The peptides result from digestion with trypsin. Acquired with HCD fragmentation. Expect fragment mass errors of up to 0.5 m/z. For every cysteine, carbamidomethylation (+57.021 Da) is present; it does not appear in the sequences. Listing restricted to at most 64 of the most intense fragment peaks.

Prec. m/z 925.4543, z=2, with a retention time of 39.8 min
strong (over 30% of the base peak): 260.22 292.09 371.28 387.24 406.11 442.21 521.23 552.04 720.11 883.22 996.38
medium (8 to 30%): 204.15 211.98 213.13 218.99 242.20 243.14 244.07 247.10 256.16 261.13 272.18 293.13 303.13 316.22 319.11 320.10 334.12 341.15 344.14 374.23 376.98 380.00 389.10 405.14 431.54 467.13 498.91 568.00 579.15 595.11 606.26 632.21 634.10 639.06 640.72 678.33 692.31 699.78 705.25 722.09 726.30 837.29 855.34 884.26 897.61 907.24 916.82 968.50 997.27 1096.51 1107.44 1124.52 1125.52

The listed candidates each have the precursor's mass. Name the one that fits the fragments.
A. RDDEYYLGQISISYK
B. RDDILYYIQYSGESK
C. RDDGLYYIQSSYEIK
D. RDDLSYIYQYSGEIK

Final answer: C, RDDGLYYIQSSYEIK.

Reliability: 99%
Annotation: 244.07 = a2, 260.22 = y2, 272.18 = b2, 387.24 = b3, 389.10 = y3, 442.21 = b7^2, 552.04 = y4, 639.06 = y5, 692.31 = a6, 720.11 = b6, 726.30 = y6, 837.29 = y7-NH3, 883.22 = b7, 884.26 = b7 isotope, 996.38 = b8, 997.27 = b8 isotope, 1107.44 = b9-NH3, 1124.52 = b9, 1125.52 = b9 isotope